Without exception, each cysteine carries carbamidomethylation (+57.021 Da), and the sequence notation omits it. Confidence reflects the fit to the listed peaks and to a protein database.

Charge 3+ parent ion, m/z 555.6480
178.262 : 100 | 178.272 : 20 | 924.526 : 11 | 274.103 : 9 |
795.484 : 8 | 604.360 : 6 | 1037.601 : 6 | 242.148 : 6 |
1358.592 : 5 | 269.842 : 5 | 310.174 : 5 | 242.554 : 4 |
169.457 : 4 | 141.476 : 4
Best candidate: SGELAAVIEGLLHVTR
Chance of being right: 0.90
Modified residues: none
Precursor mass error: -2.1 ppm
Bond coverage: 5 of 15
Protein: Intercellular adhesion molecule 5 (ICAM5, A0A0A0MUU6)
Protein positions: 529-544
Measured neutral mass: 1663.922 Da
Fragment assignments: y8 (924.526), b3 (274.103), y7 (795.484), y11++ (604.360), y9 (1037.601), internal-AAV (242.148)

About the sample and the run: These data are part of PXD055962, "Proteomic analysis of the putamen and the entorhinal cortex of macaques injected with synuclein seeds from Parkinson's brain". Conditions of this sample: organism: Papio (baboon). The proteins underwent trypsin digestion. Acquired on Orbitrap Fusion Lumos with HCD.